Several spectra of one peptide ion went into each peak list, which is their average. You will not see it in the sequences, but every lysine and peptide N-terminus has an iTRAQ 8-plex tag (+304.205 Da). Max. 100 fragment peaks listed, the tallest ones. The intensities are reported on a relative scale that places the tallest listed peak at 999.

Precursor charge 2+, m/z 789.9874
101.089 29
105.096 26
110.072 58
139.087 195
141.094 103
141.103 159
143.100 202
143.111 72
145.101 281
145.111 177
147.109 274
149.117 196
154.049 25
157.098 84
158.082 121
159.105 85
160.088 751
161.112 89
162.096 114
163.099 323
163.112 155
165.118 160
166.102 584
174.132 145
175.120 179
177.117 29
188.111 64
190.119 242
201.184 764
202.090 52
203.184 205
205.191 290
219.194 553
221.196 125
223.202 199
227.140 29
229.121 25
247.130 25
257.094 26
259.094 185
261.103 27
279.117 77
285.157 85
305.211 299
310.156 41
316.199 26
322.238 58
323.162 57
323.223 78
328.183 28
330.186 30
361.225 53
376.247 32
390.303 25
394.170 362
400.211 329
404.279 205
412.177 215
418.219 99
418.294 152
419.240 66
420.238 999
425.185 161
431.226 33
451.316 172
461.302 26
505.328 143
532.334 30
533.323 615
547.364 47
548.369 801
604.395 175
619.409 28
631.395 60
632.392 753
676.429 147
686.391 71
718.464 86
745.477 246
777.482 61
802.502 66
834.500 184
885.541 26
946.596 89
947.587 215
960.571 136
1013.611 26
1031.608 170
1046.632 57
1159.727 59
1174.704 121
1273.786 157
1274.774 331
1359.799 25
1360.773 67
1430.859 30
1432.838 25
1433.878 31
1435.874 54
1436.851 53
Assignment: DLVIGTGAPK - 0.99
Monoisotopic mass: 1577.9602 Da; Intensity explained: 33%; From protein: 3-dehydroquinate dehydratase (aroD, P05194); Residues: 8-17; Protein's organism: Escherichia coli
Matched peaks:
305.21,tag ion
420.24,b1
451.32,y1
505.33,a2
533.32,b2
548.37,y2
604.40,a3
619.41,y3
632.39,b3
676.43,y4
745.48,b4
777.48,y5
802.50,b5
834.50,y6
885.54,b6-H2O
947.59,y7
960.57,b7
1013.61,b8-H2O
1031.61,b8
1046.63,y8
1159.73,y9

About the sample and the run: Sample origin: Escherichia coli. Which fragmentation method? HCD.